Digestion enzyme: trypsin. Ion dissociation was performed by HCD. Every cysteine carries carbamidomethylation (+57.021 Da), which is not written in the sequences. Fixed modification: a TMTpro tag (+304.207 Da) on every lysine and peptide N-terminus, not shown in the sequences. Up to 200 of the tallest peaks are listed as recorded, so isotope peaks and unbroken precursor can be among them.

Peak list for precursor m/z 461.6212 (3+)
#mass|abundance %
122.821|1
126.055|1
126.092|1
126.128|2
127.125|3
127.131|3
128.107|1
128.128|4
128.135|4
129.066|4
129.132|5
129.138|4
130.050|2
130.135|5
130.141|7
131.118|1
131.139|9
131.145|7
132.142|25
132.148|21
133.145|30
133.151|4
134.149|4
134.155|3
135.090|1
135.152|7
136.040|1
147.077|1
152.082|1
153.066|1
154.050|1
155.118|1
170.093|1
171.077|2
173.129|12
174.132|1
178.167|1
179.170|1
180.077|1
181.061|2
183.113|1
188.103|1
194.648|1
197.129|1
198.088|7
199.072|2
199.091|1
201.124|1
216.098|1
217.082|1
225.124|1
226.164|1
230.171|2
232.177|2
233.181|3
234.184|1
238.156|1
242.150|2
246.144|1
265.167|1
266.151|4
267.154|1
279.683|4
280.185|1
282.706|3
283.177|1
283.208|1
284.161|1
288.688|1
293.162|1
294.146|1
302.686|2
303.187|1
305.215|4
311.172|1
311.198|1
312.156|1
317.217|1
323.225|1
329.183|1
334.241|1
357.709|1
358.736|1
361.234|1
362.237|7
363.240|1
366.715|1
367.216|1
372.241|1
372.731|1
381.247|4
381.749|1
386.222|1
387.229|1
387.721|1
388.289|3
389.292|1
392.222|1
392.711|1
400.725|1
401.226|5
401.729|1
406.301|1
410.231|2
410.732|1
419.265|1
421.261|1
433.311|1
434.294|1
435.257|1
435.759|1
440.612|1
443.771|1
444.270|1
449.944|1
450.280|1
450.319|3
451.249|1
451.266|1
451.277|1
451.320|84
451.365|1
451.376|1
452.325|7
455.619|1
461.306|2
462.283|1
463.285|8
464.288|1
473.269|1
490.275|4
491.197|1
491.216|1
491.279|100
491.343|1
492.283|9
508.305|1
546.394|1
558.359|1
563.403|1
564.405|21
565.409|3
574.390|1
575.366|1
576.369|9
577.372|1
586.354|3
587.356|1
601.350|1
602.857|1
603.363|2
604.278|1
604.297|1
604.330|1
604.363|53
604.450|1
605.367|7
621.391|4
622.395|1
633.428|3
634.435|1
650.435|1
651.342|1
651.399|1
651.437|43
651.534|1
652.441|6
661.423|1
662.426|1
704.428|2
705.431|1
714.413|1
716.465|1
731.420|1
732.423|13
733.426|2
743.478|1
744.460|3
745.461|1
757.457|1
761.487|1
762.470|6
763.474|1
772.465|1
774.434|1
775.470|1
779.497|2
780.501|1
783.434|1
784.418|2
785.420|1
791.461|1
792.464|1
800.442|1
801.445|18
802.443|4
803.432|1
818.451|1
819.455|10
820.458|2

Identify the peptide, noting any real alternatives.
GEIQSLK (almost certain, 99%)

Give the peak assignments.
451.320 (y1), 226.164 (y1^2), 564.405 (y2), 282.706 (y2^2), 651.437 (y3), 779.497 (y4), 362.237 (b1), 491.279 (b2), 604.363 (b3), 732.423 (b4), 819.455 (b5), 433.311 (y1-18), 434.294 (y1-17), 546.394 (y2-18), 633.428 (y3-18), 317.217 (y3-18^2), 761.487 (y4-18), 762.470 (y4-17), 381.247 (y4-18^2), 473.269 (b2-18), 586.354 (b3-18), 714.413 (b4-18), 801.445 (b5-18), 334.241 (a1), 463.285 (a2), 576.369 (a3), 704.428 (a4), 791.461 (a5), 455.619 (parent-18^3), 173.129 (int SL-28), 183.113 (int SL-18), 188.103 (int QS-28), 198.088 (int QS-18), 201.124 (int SL), 216.098 (int QS), 242.150 (int IQ), 311.172 (int IQS-18), 329.183 (int IQS), 305.215 (intact tag), 126.128 (reporter ion), 127.125 (reporter ion), 127.131 (reporter ion), 128.128 (reporter ion), 128.135 (reporter ion), 129.132 (reporter ion), 129.138 (reporter ion), 130.135 (reporter ion), 130.141 (reporter ion), 131.139 (reporter ion), 131.145 (reporter ion), 132.142 (reporter ion), 132.148 (reporter ion), 133.145 (reporter ion), 133.151 (reporter ion), 134.149 (reporter ion), 134.155 (reporter ion), 135.152 (reporter ion), 174.132 (int SL-28 13C), 199.091 (int QS-18 13C), 283.208 (y2^2 13C), 363.240 (b1 13C), 381.749 (y4-18^2 13C), 452.325 (y1 13C), 464.288 (a2 13C), 492.283 (b2 13C), 565.409 (y2 13C), 577.372 (a3 13C), 587.356 (b3-18 13C), 605.367 (b3 13C), 634.435 (y3-18 13C), 652.441 (y3 13C), 705.431 (a4 13C), 733.426 (b4 13C), 763.474 (y4-17 13C), 780.501 (y4 13C), 792.464 (a5 13C), 802.443 (b5-18 13C), 820.458 (b5 13C)

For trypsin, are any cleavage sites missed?
None present.

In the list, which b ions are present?
b1, b2, b3, b4 and b5.

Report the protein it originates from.
Unconventional myosin-Va (Myo5a, Q99104), residues 1342 to 1348; it is shared, with other genes numbering 1.